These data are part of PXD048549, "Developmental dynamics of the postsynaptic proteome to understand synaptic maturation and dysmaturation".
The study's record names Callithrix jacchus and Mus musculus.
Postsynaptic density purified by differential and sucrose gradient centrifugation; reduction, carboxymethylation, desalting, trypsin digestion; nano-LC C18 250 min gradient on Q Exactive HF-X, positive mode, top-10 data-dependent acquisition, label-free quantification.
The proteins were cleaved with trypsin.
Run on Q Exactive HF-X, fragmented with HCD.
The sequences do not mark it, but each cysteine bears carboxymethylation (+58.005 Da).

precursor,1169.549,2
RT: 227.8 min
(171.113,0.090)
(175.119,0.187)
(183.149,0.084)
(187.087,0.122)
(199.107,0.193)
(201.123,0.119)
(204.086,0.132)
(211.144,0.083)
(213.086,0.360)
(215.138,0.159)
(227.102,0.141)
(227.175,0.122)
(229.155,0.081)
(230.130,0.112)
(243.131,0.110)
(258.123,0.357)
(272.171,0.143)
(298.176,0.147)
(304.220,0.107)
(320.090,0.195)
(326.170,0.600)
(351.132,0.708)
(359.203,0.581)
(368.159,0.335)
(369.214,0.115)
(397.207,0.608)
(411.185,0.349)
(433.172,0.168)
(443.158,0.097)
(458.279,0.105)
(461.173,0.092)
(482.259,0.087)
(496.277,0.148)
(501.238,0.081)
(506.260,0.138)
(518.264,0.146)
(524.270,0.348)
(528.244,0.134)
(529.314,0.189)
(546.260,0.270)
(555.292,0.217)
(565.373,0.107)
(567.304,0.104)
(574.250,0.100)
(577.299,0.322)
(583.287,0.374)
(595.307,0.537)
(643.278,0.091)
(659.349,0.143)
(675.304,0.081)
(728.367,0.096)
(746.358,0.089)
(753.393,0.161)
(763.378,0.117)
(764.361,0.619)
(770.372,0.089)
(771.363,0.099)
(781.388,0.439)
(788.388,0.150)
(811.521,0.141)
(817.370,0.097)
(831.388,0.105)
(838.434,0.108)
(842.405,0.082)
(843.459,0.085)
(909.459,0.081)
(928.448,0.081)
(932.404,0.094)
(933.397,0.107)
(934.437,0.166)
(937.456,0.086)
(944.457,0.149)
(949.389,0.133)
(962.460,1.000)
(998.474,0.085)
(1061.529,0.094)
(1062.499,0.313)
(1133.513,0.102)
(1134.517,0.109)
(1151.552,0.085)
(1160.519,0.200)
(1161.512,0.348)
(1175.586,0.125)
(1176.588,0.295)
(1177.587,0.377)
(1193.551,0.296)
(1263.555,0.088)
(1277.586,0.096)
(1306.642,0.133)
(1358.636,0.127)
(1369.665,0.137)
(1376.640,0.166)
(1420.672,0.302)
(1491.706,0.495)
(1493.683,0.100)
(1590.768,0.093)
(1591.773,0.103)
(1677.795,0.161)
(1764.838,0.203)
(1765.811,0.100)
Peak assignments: 175.12 is y1+ +R | 272.17 is y2+ +P | 359.20 is y3+ +S | 458.28 is y4+ +V | 529.31 is y5+ +A | 934.44 is y8+ +CML | 1062.50 is y9+ +Q | 1193.55 is y10+ +M | 1306.64 is y11+ +L | 1420.67 is y12+ +N | 1491.71 is y13+ +A | 746.36 is y13++ | 1590.77 is y14+ +V | 1677.80 is y15+ +S | 1764.84 is y16+ +S | 243.13 is b2+ +EL | 461.17 is b4+ +CG | 574.25 is b5+ +L | 443.16 is b4-H2O+ | 643.28 is b6-H2O+ | 215.14 is a2+ | 433.17 is a4+ | 546.26 is a5+ | 1591.77 is y14+ isotope
Plausible peptides:
1) ELCGLSSVANLMQCMLAVSPR (prob. 99%)
Modifications: only the fixed ones | Formula: C96H164N26O33S4 | Cleavages seen: 16 of 20 | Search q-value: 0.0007